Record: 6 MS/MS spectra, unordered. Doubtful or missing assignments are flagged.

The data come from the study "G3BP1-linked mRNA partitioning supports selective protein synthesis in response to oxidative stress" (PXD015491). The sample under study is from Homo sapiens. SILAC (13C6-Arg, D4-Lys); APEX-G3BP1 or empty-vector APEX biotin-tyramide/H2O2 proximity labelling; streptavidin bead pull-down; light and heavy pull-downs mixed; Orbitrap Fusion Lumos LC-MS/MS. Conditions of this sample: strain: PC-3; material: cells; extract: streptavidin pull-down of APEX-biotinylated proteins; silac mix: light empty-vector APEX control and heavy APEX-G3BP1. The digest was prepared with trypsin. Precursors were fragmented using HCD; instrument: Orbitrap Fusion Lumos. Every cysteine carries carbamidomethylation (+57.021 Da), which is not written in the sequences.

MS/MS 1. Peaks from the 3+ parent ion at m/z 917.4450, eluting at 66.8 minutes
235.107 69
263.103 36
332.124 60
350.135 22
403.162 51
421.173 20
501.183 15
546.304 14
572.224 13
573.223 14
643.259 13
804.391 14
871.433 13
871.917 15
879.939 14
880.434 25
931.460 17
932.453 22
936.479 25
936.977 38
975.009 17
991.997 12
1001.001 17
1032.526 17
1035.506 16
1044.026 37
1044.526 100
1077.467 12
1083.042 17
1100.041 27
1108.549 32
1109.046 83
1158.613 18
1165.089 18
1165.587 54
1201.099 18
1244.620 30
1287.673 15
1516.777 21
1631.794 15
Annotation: 546.304: y4, 804.391: y6 +EE, 932.453: y7 +Q, 1158.613: y9 +LL, 1287.673: y10 +E, 1516.777: y12 +TQ, 1631.794: y13 +D, 880.434: y14++ +Q, 936.977: y15++ +L, 1001.001: y16++ +Q, 1044.526: y17++ +S, 1109.046: y18++ +E, 1165.587: y19++ +L, 1201.099: y20++ +A, 1244.620: y21++ +S, 263.103: b2 +DF, 350.135: b3 +S, 421.173: b4 +A, 871.433: y14-H2O++, 871.917: y14-NH3++, 991.997: y16-H2O++, 1035.506: y17-H2O++, 1100.041: y18-H2O++, 332.124: b3-H2O, 403.162: b4-H2O, 235.107: a2
Top hit: DFSALESQLQDTQELLQEEN[+0.9840]RQK (possible); DFSALESQLQDTQELLQEENRQ[+0.9840]K (possible)
Species: Homo sapiens

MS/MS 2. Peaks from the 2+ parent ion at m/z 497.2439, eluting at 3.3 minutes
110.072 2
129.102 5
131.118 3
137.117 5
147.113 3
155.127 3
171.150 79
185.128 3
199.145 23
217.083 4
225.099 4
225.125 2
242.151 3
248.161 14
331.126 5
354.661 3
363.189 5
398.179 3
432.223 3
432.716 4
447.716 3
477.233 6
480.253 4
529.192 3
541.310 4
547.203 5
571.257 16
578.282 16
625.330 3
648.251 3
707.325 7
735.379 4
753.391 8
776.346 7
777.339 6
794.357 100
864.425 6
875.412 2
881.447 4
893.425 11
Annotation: 185.128: y1 +R[+10.0083], 571.257: y4 +PEC, 354.661: y5++ +H, 398.179: y6++ +S, 447.716: y7++ +V, 199.145: b2 +VV, 777.339: y6-H2O, 171.150: a2, 110.072: imm(H)
Top hit: VVSHPECR[+10.0083] (confident)
Calculated mass: 992.4737 Da | Share of listed intensity explained: 35% | Species: Homo sapiens | Order not fixed by the main ion series: P5-C7

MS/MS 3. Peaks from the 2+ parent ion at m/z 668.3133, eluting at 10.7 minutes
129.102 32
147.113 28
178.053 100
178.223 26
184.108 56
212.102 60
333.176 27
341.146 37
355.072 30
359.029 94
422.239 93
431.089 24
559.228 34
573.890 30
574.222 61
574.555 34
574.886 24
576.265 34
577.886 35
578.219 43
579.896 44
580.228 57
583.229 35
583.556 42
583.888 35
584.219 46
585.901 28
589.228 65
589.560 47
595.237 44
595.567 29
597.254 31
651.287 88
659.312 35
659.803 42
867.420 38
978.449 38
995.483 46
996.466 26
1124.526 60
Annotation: 147.113: y1 +K, 333.176: y3 +AD, 576.265: y5 +DQ, 867.420: y7 +YK, 995.483: y8 +Q, 1124.526: y9 +E, 212.102: b2 +[+26.0157]-NA, 341.146: b3 +E, 129.102: y1-H2O, 559.228: y5-NH3, 978.449: y8-NH3, 184.108: a2, 659.312: precursor-H2O++, 659.803: precursor-NH3++
Top hit: [+26.0157]-NAEQYKDQADK (probable)
Calculated mass: 1334.6103 Da | Share of listed intensity explained: 32% | Species: Homo sapiens | Order not fixed by the main ion series: N1-A2, Y5-K6, D7-Q8, A9-D10

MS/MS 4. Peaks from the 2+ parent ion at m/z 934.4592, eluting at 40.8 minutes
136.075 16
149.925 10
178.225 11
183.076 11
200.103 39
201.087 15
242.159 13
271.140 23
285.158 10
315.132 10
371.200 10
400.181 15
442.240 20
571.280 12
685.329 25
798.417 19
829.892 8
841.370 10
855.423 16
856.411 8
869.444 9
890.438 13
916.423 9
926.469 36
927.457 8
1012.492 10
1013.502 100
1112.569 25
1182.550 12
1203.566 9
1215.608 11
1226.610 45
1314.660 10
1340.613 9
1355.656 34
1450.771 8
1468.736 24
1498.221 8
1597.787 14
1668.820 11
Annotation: 242.159: y2 +SK[+8.0142], 371.200: y3 +E, 442.240: y4 +A, 571.280: y5 +E, 685.329: y6 +N, 798.417: y7 +L, 869.444: y8 +A, 926.469: y9 +G, 1013.502: y10 +S, 1112.569: y11 +V, 1226.610: y12 +N, 1355.656: y13 +E, 1468.736: y14 +L, 1597.787: y15 +E, 1668.820: y16 +A, 200.103: b2 +AQ, 271.140: b3 +A, 400.181: b4 +E, 855.423: b8, 890.438: y17-NH3++, 183.076: b2-NH3, 201.087: AE internal, 315.132: NEA internal
Top hit: AQAELENVSGALNEAESK[+8.0142] (confident)
Calculated mass: 1866.9050 Da | Share of listed intensity explained: 76% | Species: Homo sapiens | Order not fixed by the main ion series: A1-Q2, S17-K18

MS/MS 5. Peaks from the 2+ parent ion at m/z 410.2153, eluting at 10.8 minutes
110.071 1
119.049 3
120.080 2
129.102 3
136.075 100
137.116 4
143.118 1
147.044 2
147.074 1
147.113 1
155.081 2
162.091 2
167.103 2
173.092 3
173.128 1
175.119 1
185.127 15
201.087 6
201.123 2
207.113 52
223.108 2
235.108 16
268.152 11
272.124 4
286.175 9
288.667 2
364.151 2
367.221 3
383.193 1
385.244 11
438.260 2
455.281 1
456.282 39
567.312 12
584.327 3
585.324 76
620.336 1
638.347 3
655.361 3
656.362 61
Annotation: 185.127: y1 +R[+10.0083], 286.175: y2 +T, 385.244: y3 +V, 456.282: y4 +A, 585.324: y5 +E, 656.362: y6 +A, 235.108: b2 +YA, 364.151: b3 +E, 567.312: y5-H2O, 638.347: y6-H2O, 207.113: a2, 173.092: AE-CO internal, 173.128: VT-CO internal, 201.087: AE internal, 201.123: VT internal, 272.124: AEA internal, 136.075: imm(Y)
Top hit: YAEAVTR[+10.0083] (confident)
Calculated mass: 818.4162 Da | Share of listed intensity explained: 88% | Species: Homo sapiens | Order not fixed by the main ion series: none

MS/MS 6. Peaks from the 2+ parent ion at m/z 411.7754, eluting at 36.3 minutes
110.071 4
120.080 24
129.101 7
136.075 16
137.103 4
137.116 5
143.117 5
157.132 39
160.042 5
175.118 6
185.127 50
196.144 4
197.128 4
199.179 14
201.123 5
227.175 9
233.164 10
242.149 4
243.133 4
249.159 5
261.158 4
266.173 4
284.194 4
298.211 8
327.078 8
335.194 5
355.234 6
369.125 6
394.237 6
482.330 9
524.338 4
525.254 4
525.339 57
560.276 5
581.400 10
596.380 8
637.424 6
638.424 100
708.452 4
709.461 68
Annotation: 185.127: y1 +R[+10.0083], 242.149: y2 +G, 596.380: y5 +QLL, 709.461: y6 +L, 227.175: b2 +LL, 355.234: b3 +Q, 581.400: b5 +LL, 638.424: b6 +G, 199.179: a2
Top hit: LLQLLGR[+10.0083] (possible); LIQLLGR[+10.0083] (possible)